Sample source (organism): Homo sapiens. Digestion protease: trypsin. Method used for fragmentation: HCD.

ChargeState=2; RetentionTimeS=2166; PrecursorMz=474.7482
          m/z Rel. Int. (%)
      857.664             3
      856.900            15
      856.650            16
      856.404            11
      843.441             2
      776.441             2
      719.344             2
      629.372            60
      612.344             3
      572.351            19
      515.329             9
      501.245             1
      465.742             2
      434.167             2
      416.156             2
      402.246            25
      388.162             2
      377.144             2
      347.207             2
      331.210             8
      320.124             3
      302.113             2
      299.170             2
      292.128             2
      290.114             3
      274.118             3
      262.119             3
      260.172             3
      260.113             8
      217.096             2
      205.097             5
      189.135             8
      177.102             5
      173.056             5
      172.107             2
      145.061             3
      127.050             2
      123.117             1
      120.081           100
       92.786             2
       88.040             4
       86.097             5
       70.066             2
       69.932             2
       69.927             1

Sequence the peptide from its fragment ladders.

The precursor's neutral mass is 947.482 Da, given m/z 474.7482 and charge 2+.

The y ions, taken from the C-terminus, build up from water plus a proton (19.018):
y 189.135: +170.117 = a gap that may be A + V, or G + L/I (this step gives no order)
y 260.172: +71.037 = A
y 331.210: +71.038 = A
y 402.246: +71.036 = A
y 515.329: +113.083 = L/I
y 572.351: +57.022 = G
y 629.372: +57.021 = G
y 776.441: +147.069 = F
Final y -> MH+: 172.05 = a gap that may be D + G (this step gives no order)

b ladder (N-terminus first), start = proton (1.007):
b2 173.056: +172.049 = a gap that may be D + G (this step gives no order)
b3 320.124: +147.068 = F
b4 377.144: +57.020 = G
b5 434.167: +57.023 = G

Combined: [gap 172.049]FGGLAAA[gap 170.117]. These steps give only the mass of each gap. Any L could be I.

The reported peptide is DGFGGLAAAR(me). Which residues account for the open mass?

DG accounts for the 172.049 gap (calc. 172.048).
R(me) accounts for the 170.117 gap (calc. 170.117).
Peptide mass: 947.482 Da (calculated).

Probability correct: 99%
Peak annotations: 86.097 is L/I immonium | 88.040 is a1 | 120.081 is F immonium | 145.061 is a2 | 172.107 is y1-NH3 | 173.056 is b2 | 177.102 is int. GF-CO | 189.135 is y1 | 205.097 is int. GF | 260.172 is y2 | 262.119 is int. GFG | 292.128 is a3 | 299.170 is int. GGLA | 302.113 is b3-H2O | 320.124 is b3 | 331.210 is y3 | 377.144 is b4 | 402.246 is y4 | 416.156 is b5-H2O | 434.167 is b5 | 465.742 is prec-H2O++ | 515.329 is y5 | 572.351 is y6 | 612.344 is y7-NH3 | 629.372 is y7 | 776.441 is y8